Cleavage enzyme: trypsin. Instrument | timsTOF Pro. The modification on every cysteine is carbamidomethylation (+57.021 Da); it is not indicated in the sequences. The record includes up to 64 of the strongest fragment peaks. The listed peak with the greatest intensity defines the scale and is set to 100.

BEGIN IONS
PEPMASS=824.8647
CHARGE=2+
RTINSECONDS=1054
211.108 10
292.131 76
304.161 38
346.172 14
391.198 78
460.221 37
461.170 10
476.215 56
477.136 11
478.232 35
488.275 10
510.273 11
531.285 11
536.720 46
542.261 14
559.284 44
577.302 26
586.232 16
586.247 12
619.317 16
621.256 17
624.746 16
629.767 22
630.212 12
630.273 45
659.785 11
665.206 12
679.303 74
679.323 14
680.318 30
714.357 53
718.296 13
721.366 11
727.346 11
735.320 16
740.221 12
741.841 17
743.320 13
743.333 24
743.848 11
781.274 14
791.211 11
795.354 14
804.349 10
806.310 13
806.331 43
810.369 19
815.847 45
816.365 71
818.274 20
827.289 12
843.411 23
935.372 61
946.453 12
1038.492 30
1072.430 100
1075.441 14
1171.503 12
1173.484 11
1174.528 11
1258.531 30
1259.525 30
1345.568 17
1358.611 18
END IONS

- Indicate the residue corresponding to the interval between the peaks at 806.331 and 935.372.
  Between the peaks lies a gap of 129.041, matching glutamate (E), for which the residue mass is 129.043.

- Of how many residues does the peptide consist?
  Its length is 14 residues.

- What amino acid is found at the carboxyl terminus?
  Arginine, i.e. R.

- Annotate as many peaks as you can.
  1072.43 is y9, 391.20 is b3, 292.13 is b2, 679.30 is y12^2, 816.37 is p-NH3^2, 935.37 is y8, 476.22 is y4, 714.36 is b6, 536.72 is y9^2, 815.85 is p-H2O^2, 559.28 is b5-H2O, 806.33 is y7, 304.16 is y2, 460.22 is b4-H2O, 478.23 is b4, 1259.53 is y11 M+1, 1258.53 is y11, 577.30 is b5, 743.33 is y13^2, 843.41 is b7, 629.77 is y11^2, 621.26 is y11-NH3^2, 1345.57 is b12, 1171.50 is y10, 586.25 is y10^2

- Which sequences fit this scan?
  YQVSVHETNDGDER
Estimated confidence: 99%

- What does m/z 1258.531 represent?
  m/z 1258.531 is y11: the last 11 residues (SVHETNDGDER), charge 1+.

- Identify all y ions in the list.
  y2, y4, y7, y8, y9, y10, y11, y12 and y13.

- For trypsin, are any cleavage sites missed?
  It has none.